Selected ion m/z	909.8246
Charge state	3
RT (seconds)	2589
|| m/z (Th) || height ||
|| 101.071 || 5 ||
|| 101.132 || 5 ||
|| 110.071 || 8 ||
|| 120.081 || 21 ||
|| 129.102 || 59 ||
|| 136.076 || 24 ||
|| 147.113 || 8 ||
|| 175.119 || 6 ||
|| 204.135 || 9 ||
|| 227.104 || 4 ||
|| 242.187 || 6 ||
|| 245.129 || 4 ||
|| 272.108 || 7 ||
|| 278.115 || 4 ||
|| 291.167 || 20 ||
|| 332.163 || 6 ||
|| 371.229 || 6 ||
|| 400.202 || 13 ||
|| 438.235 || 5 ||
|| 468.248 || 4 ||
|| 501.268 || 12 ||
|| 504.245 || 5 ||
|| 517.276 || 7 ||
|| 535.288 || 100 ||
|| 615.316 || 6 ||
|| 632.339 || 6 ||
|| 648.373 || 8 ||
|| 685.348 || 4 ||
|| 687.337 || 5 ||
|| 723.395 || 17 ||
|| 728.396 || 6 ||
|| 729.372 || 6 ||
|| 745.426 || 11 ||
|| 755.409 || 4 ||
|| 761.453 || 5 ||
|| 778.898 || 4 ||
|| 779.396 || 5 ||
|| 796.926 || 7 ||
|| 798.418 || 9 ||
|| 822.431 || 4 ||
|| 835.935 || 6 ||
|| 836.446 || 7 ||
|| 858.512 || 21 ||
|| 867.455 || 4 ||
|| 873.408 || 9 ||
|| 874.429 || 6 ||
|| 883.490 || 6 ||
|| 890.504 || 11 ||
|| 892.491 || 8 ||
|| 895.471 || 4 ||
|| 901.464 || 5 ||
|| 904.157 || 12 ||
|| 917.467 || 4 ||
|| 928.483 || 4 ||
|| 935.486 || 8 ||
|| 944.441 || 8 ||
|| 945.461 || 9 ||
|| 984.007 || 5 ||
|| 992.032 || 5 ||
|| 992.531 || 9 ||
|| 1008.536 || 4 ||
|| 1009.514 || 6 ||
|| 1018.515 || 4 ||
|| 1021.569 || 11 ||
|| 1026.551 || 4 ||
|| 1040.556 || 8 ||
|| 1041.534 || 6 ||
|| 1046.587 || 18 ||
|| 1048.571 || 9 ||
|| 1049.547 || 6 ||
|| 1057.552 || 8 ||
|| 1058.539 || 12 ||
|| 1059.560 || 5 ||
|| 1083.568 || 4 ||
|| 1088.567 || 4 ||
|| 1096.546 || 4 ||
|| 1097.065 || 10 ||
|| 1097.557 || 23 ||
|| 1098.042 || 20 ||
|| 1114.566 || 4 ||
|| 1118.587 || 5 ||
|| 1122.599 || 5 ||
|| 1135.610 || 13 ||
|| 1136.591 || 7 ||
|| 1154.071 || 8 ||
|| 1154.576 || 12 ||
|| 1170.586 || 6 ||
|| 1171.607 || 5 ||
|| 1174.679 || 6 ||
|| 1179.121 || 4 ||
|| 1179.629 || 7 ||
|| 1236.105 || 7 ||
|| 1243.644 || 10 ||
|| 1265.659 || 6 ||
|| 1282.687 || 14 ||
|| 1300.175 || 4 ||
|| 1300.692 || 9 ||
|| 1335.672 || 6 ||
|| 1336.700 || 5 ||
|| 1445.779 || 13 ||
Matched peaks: y1+ 147.113 | y2+ 204.135 | y3+ 291.167 | y4+ 438.235 | y5+ 535.288 | y6+ 648.373 | y7+ 761.453 | y8+ 890.504 | y10+ 1046.587 | y11+ 1174.679 | y13+ 1445.779 | y13++ 723.395 | y14++ 796.926 | y16++ 935.486 | y17++ 992.032 | y18++ 1048.571 | y20++ 1179.121 | y21++ 1243.644 | y22++ 1300.175 | b2+ 242.187 | b3+ 371.229 | b5+ 632.339 | b6+ 745.426 | b7+ 858.512 | b8+ 1021.569 | b9+ 1135.610 | b10+ 1282.687 | b16++ 984.007 | b17++ 1040.556 | y1-H2O+ 129.102 | y5-H2O+ 517.276 | b4-NH3+ 468.248 | b5-NH3+ 615.316 | b6-NH3+ 728.396 | b9-NH3+ 1118.587 | b10-NH3+ 1265.659 | b18-NH3++ 1088.567 | precursor-NH3+++ 904.157 | int(FP) 245.129 | int(PC[Propionamide]) 272.108 | int(YN) 278.115 | int(PFS) 332.163 | int(PC[Propionamide]K) 400.202 | int(LENF) 504.245 | immonium F 120.081 | immonium Y 136.076 | y17++ 13C 992.531 | y20++ 13C 1179.629
Peptide: KLENFLIYNFPC[Propionamide]KGVELIPFSGK (less likely); else KLENFLIYNFPC[Propionamide]KGVELLPFSGK (less likely)

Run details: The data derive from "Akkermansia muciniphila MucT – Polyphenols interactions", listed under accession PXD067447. The sample originates from Akkermansia muciniphila ATCC BAA-835. The protease here was trypsin. Precursors were fragmented using HCD; instrument: Orbitrap Exploris 480.